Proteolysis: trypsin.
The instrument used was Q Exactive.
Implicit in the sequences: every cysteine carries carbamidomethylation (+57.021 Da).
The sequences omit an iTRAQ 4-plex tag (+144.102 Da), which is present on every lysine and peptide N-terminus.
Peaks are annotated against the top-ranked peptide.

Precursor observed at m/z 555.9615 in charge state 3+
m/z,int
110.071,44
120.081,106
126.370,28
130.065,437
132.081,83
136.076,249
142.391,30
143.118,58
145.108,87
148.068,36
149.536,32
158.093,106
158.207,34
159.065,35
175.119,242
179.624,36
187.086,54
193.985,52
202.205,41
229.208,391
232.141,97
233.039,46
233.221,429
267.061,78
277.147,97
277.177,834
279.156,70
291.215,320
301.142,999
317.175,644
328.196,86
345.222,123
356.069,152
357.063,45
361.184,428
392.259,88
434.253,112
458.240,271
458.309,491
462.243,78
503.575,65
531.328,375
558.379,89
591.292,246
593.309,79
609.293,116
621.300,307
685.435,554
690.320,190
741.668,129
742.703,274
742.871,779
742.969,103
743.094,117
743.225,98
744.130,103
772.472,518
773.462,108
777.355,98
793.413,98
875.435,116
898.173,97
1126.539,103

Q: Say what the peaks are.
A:
175.119,y1 +R
345.222,y3 +VA
458.309,y4 +L
685.435,y7 +GAV
772.472,y8 +S
232.141,b1 +S
361.184,b2 +E
458.240,b3 +P
621.300,b4 +Y
158.093,y1-NH3
328.196,y3-NH3
690.320,b5-H2O
593.309,a4
136.076,immonium Y
145.108,tag ion

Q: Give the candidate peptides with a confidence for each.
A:
1) SEPYSWSGAVLVAR (prob. 0.99)